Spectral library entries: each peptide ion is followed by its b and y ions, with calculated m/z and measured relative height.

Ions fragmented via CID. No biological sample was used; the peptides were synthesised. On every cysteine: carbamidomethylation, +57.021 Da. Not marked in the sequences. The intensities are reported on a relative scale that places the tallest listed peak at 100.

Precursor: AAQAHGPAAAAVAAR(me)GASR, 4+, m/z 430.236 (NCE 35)
> 143.08;7 b2
> 267.83;3 y8(3+)
> 271.14;2 b3
> 291.51;2 y9(3+)
> 315.19;9 y10(3+)
> 316.19;7 y6(2+)
> 317.16;2 b7(2+)
> 338.86;8 y11(3+)
> 351.70;27 y7(2+)
> 352.68;9 b8(2+)
> 388.20;22 b9(2+)
> 390.21;5 y4
> 394.89;17 y13(3+)
> 401.24;46 y8(2+)
> 413.90;4 y14(3+)
> 423.71;15 b10(2+)
> 436.76;31 y9(2+)
> 459.23;21 b11(2+)
> 472.28;39 y10(2+)
> 483.27;36 y16(3+)
> 507.79;19 y11(2+)
> 508.77;7 b12(2+)
> 525.95;100 y17(3+)
> 536.26;2 b6
> 543.31;7 y12(2+)
> 544.29;3 b13(2+)
> 549.63;19 y18(3+)
> 620.35;3 y14(2+)
> 633.31;1 b7
> 688.88;1 y15(2+)
> 704.35;6 b8
> 775.38;7 b9
> 846.42;2 b10
> 917.46;2 b11

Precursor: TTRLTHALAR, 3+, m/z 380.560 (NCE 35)
> 175.12;7 y1
> 203.10;1 b2
> 246.16;11 y2
> 284.17;19 y5(2+)
> 355.70;54 b6(2+)
> 359.20;71 b3
> 391.24;20 y7(2+)
> 430.28;100 y4
> 447.76;5 b8(2+)
> 469.29;9 y8(2+)
> 472.29;3 b4
> 483.28;3 b9(2+)
> 519.81;9 y9(2+)
> 567.34;6 y5
> 573.34;18 b5
> 710.39;3 b6

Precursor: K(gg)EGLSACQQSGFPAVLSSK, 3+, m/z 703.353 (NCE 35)
> 215.11;2 b3(2+)
> 234.14;3 y2
> 271.65;2 b4(2+)
> 302.69;2 y6(2+)
> 315.17;3 b5(2+)
> 321.18;23 y3
> 350.68;3 b6(2+)
> 351.21;25 y7(2+)
> 372.19;11 b2
> 424.75;9 y8(2+)
> 429.21;4 b3
> 430.70;5 b7(2+)
> 434.26;39 y4
> 453.26;3 y9(2+)
> 494.73;19 b8(2+)
> 496.77;3 y10(2+)
> 533.33;18 y5
> 542.29;27 b4
> 558.76;45 b9(2+)
> 560.80;15 y11(2+)
> 602.27;62 b10(2+)
> 604.37;12 y6
> 624.83;18 y12(2+)
> 629.33;22 b5
> 630.79;14 b11(2+)
> 740.37;8 y14(2+)
> 752.85;3 b13(2+)
> 783.88;13 y15(2+)
> 788.36;8 b14(2+)
> 837.90;36 b15(2+)
> 840.42;4 y16(2+)
> 848.49;35 y8
> 860.39;42 b7
> 868.94;7 y17(2+)
> 894.44;17 b16(2+)
> 905.51;100 y9
> 933.46;7 y18(2+)
> 937.96;7 b17(2+)
> 981.47;5 b18(2+)
> 988.45;20 b8
> 992.54;90 y10
> 1116.51;5 b9
> 1120.60;16 y11
> 1248.66;2 y12
> 1260.56;3 b11
> 1407.63;8 b12
> 1408.69;4 y13

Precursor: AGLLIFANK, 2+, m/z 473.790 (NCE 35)
> 147.11;1 y1
> 242.15;31 b3
> 261.16;10 y2
> 332.19;15 y3
> 353.22;1 y6(2+)
> 355.23;66 b4
> 409.76;24 y7(2+)
> 438.27;1 y8(2+)
> 479.26;38 y4
> 592.35;100 y5
> 615.39;17 b6
> 686.42;9 b7
> 705.43;50 y6
> 800.47;3 b8
> 818.51;6 y7
> 875.53;2 y8

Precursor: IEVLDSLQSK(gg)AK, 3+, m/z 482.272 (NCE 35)
> 147.11;1 y1
> 218.15;7 y2
> 243.13;35 b2
> 274.16;3 y4(2+)
> 338.19;11 y5(2+)
> 342.20;8 b3
> 394.73;5 y6(2+)
> 438.25;8 y7(2+)
> 455.29;5 b4
> 460.29;12 y3
> 495.76;6 y8(2+)
> 547.32;50 y4
> 552.31;15 y9(2+)
> 570.31;7 b5
> 601.84;100 y10(2+)
> 614.33;4 b10(2+)
> 649.85;1 b11(2+)
> 657.35;37 b6
> 666.36;25 y11(2+)
> 675.38;37 y5
> 770.43;7 b7
> 875.49;1 y7
> 898.49;2 b8
> 985.52;1 b9
> 990.52;1 y8

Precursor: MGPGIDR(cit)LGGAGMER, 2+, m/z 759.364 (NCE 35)
> 286.12;3 b3
> 304.16;3 y2
> 339.16;2 y7(2+)
> 343.14;6 b4
> 395.70;1 y8(2+)
> 435.20;2 y3
> 456.23;27 b5
> 478.24;3 b10(2+)
> 492.22;30 y4
> 513.76;2 b11(2+)
> 531.75;1 y10(2+)
> 563.26;12 y5
> 571.25;34 b6
> 588.30;1 y11(2+)
> 616.81;2 y12(2+)
> 620.28;24 y6
> 665.33;96 y13(2+)
> 672.31;8 b14(2+)
> 677.30;100 y7
> 693.84;22 y14(2+)
> 790.39;59 y8
> 841.42;13 b8
> 898.45;6 b9
> 947.47;37 y9
> 1026.50;11 b11
> 1062.50;63 y10
> 1175.58;5 y11
> 1214.57;1 b13
> 1232.61;4 y12
> 1329.66;1 y13
> 1343.61;6 b14

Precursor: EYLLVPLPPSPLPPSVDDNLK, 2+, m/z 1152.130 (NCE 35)
> 374.24;2 y3
> 406.20;3 b3
> 489.27;3 y4
> 519.28;7 b4
> 604.29;2 y5
> 618.35;15 b5
> 703.36;2 y6
> 715.40;3 b6
> 738.39;44 y14(2+)
> 790.39;2 y7
> 828.49;12 b7
> 843.46;32 y16(2+)
> 887.45;1 y8
> 892.99;9 y17(2+)
> 925.54;1 b8
> 949.54;4 y18(2+)
> 984.50;31 y9
> 1006.08;4 y19(2+)
> 1022.59;2 b9
> 1087.61;13 y20(2+)
> 1097.58;3 y10
> 1109.62;7 b10
> 1194.64;7 y11
> 1281.67;2 y12
> 1319.76;18 b12
> 1378.72;4 y13
> 1475.77;76 y14
> 1588.86;3 y15
> 1685.91;100 y16
> 1699.97;2 b16
> 1784.98;5 y17
> 1930.02;1 b18